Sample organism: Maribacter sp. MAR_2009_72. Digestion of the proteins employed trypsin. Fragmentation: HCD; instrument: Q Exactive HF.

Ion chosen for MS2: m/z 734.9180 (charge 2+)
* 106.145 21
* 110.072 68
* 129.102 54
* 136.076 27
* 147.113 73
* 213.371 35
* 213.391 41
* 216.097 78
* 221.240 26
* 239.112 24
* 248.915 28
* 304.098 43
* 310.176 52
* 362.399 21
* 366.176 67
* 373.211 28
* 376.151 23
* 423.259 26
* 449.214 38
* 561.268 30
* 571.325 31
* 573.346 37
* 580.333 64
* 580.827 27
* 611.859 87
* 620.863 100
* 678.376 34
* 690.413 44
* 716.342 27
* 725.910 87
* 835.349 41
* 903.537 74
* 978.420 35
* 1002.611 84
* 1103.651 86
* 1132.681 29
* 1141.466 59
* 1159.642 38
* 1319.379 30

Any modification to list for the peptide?
No reportable modification.

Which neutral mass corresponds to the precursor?
The expression (m/z − 1.00728) × 2 evaluates to 1467.821 Da.

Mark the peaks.
y_11(2+) = 620.86, y_11-18(2+) = 611.86, precursor-18(2+) = 725.91, y_10 = 1103.65, y_9 = 1002.61, y_8 = 903.54, y_1 = 147.11, imm H = 110.07, b_3 = 366.18, b_11(2+) = 580.33, y_1-18 = 129.10, y_2 = 310.18, y_6 = 690.41, b_11 = 1159.64, b_4-18 = 449.21, y_12(2+) = 678.38, b_11-18(2+) = 571.33, imm Y = 136.08, y_3 = 423.26, internal-HT = 239.11

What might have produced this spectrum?
LDHTVGRPGILYK 99%